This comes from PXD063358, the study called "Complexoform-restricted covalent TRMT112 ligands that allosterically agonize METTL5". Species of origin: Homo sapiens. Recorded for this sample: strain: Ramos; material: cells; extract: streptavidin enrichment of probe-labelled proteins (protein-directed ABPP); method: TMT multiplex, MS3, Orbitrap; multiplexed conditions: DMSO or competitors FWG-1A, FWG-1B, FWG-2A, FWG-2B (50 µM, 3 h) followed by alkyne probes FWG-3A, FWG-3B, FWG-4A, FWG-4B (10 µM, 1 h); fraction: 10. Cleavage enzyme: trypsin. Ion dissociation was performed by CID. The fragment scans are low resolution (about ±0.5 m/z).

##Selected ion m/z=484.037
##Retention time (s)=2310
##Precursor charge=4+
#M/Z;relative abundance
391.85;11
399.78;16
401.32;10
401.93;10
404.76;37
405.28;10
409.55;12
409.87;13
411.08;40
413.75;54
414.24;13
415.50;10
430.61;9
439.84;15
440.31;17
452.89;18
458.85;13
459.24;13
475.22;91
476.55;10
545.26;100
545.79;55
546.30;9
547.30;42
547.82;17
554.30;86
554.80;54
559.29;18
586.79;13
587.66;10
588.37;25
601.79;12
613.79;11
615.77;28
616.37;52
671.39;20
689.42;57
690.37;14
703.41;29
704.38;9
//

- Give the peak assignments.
  475.22 -> b2 | 554.30 -> y11^2+ | 689.42 -> b4 | 413.75 -> b5^2+ | 616.37 -> y6 | 547.30 -> b8^2+ | 411.08 -> b9^3+ | 703.41 -> y7 | 615.77 -> b9^2+ | 588.37 -> b3 | 671.39 -> b4-H2O | 559.29 -> y5 | 690.37 -> b4 13C | 401.32 -> y3 | 704.38 -> y7 13C

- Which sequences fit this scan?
  (+304.21)-GLLTHPVAHSGASILR
Match confidence: firm, 99%
Alternative assignments: none in contention

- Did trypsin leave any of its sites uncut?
  None were missed.

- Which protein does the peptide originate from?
  Folylpolyglutamate synthase, mitochondrial (FPGS, Q05932), residues 543 to 558.

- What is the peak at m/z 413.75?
  m/z 413.75 is identified as b5^2+, representing the first 5 residues (GLLTH), charge 2+.

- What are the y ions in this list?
  y3, y5, y6, y7 and y11.